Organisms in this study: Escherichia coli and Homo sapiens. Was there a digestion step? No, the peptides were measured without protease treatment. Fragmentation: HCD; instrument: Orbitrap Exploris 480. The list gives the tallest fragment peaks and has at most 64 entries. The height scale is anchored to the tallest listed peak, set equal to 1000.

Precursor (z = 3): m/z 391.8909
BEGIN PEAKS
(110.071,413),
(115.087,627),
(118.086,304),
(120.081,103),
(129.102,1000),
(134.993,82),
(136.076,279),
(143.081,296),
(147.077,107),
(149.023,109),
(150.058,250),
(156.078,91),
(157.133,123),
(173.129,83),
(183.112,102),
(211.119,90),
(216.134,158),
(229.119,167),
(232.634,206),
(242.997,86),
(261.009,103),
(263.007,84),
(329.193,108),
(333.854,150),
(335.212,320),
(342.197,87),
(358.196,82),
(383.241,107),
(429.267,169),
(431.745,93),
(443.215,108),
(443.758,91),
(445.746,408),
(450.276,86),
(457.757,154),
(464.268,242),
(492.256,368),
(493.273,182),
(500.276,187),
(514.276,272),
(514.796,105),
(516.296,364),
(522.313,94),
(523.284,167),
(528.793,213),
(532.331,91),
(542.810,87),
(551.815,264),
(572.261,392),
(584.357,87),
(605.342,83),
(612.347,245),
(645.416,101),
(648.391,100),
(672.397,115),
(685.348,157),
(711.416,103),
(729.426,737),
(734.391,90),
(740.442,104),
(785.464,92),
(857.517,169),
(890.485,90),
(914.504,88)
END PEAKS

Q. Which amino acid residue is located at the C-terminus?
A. Valine, symbol V.

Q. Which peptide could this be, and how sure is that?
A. AASSKGGRVLEV (almost certain)

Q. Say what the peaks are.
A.
a(2) 115.09
y(1) 118.09
b(2) 143.08
y(2)-H2O 229.12
b(8)^2+ 358.20
y(8)^2+ 429.27
b(10)^2+ 464.27
y(10)^2+ 516.30
b(11)^2+ 528.79
y(11)-H2O^2+ 542.81
y(11)^2+ 551.82
y(6) 672.40
y(7)-H2O 711.42
y(7) 729.43
y(8) 857.52
Looks chimeric with: ARTYLERHM, charge 3, m/z 392.87; its peaks: y(1) 150.06, b(3) 329.19, y(3) 443.22, b(4) 492.26, y(4) 572.26, b(5) 605.34, y(5) 685.35, b(7) 890.49